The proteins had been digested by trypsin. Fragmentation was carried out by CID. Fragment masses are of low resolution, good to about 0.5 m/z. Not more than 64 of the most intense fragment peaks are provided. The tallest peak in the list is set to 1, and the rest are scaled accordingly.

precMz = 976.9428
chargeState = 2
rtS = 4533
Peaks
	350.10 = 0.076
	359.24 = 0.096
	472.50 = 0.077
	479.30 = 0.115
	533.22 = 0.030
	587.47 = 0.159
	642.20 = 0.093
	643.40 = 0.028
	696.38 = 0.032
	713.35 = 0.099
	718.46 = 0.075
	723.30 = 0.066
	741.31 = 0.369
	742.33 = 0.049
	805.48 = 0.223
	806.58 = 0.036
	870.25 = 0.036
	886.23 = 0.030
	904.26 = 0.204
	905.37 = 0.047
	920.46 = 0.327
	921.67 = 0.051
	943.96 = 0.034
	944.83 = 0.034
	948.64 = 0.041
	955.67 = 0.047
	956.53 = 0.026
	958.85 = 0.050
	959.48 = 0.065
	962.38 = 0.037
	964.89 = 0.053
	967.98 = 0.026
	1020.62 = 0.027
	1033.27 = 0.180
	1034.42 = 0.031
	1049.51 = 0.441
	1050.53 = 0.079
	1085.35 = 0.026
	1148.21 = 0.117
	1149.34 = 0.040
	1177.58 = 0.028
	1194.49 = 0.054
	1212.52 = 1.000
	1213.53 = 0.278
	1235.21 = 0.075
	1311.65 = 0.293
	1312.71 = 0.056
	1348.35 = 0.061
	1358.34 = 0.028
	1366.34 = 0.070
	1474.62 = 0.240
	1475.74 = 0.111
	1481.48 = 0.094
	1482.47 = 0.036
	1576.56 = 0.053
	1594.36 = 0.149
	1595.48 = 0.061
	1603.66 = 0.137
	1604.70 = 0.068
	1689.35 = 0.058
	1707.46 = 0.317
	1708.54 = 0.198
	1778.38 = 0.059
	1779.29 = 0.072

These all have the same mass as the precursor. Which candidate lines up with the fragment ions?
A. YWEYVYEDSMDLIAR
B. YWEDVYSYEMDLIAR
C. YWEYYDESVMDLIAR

Choose A, YWEYVYEDSMDLIAR. Number of matched b and y ions: 24 for A, 14 for B and 22 for C.

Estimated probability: 0.99
Peak annotations:
y3: 359.24
y4: 472.50
y5: 587.47
y6: 718.46
y7: 805.48
y8: 920.46
y9: 1049.51
y10: 1212.52
y11: 1311.65
y12: 1474.62
y13: 1603.66
b2: 350.10
b3: 479.30
b4: 642.20
b5: 741.31
b6: 904.26
b7: 1033.27
b8: 1148.21
b10: 1366.34
b11: 1481.48
b12: 1594.36
b13: 1707.46
y10-H2O: 1194.49
b5-H2O: 723.30
b10-H2O: 1348.35
b12-H2O: 1576.56
a5: 713.35
p-H2O^2+: 967.98
b5 isotope: 742.33
y7 isotope: 806.58
b6 isotope: 905.37
b7 isotope: 1034.42
y9 isotope: 1050.53
b8 isotope: 1149.34
y10 isotope: 1213.53
y11 isotope: 1312.71
y12 isotope: 1475.74
b11 isotope: 1482.47
b12 isotope: 1595.48
y13 isotope: 1604.70
b13 isotope: 1708.54